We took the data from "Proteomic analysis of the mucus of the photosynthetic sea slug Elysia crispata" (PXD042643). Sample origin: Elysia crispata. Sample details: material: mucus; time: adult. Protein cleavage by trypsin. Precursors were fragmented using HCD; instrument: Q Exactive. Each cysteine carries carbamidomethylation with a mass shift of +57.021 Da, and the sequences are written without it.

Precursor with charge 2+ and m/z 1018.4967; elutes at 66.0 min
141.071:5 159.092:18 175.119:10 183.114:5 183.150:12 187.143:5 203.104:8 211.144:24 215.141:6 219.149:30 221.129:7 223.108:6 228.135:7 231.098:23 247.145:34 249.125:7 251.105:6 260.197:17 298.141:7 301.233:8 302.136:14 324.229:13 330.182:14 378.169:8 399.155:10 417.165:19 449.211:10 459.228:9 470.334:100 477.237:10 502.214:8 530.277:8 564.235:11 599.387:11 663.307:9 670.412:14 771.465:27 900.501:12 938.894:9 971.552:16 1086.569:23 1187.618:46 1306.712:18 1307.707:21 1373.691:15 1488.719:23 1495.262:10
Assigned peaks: [(260.20, "y2 +IK"), (470.33, "y4 +PL"), (599.39, "y5 +E"), (670.41, "y6 +A"), (771.47, "y7 +T"), (900.50, "y8 +E"), (971.55, "y9 +A"), (1086.57, "y10 +D"), (1187.62, "y11 +T"), (1373.69, "y12 +W"), (1488.72, "y13 +D"), (247.15, "b2 +VF"), (477.24, "b4 +TE"), (663.31, "b6 +AD"), (330.18, "b3-H2O"), (459.23, "b4-H2O"), (219.15, "a2"), (183.15, "int(PL-CO)"), (203.10, "int(TE-CO)"), (211.14, "int(PL)"), (221.13, "int(FT-CO)"), (231.10, "int(TE)"), (249.13, "int(FT)"), (298.14, "int(AEP)"), (302.14, "int(TEA)"), (324.23, "int(PLI)"), (378.17, "int(FTE)"), (417.17, "int(TEAD)"), (159.09, "W immonium")]
Leading candidate: VFTEADWTDAETAEPLIK
Confidence in the match: 99%
Modified residues: none; Precursor error: +0.1 ppm; Backbone bonds with an ion: 13 of 17; From protein: NAD(P)-binding domain-containing protein (RRG08_012589, A0AAE1DZ80); Protein positions: 155-172; Observed mass: 2034.979 Da; Order taken from the database: V1-F2, T3-E4, P15-L16, I17-K18